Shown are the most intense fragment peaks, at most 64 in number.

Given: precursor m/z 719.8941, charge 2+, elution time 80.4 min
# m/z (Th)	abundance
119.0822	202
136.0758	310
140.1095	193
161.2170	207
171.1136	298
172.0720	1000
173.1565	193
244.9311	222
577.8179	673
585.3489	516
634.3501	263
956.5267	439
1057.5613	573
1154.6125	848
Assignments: y5 = 585.3489; y9 = 956.5267; y10 = 1057.5613; y11 = 1154.6125; y11(2+) = 577.8179; y12(2+) = 634.3501; b2 = 172.0720
Ranked matches: {"GNLPTSGNISGFIR(+6)": 0.90}
Modifications: a heavy SILAC label on R14 | Chemical formula: C56[13C]6H101N19O20 | Calculated mass: 1437.7672 Da | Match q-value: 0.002 | Protein's organism: Homo sapiens | Observed mass: 1437.774 Da | Residues the ladder does not order: G1-N2, S6-I9, S10-R14

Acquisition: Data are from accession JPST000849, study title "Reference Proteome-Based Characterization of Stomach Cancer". Taxonomy: Homo sapiens. Peptides were generated by digestion with trypsin. Spectra were recorded on Q Exactive using HCD fragmentation.